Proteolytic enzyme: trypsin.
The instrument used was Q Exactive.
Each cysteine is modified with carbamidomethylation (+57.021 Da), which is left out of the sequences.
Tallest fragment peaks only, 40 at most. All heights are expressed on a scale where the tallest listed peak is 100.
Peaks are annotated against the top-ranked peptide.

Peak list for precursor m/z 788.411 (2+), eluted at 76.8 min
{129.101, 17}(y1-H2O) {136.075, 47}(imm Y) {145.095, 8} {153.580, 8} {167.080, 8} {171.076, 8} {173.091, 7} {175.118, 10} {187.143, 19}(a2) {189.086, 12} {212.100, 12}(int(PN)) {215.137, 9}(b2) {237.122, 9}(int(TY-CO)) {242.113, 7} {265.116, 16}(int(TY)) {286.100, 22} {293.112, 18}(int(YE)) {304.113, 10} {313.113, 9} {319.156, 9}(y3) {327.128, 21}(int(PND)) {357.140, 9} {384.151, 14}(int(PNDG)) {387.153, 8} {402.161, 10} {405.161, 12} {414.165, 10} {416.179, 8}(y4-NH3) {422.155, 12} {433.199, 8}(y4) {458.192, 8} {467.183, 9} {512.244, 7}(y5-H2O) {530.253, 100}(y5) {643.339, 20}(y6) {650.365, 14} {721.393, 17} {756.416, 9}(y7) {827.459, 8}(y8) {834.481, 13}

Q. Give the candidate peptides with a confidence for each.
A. LTYEELALLPNDGK (confidence 0.99)

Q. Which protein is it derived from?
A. Putative restriction endonuclease domain-containing protein (NITMOv2_3269, A0A0K2GFC9), residues 8 to 21.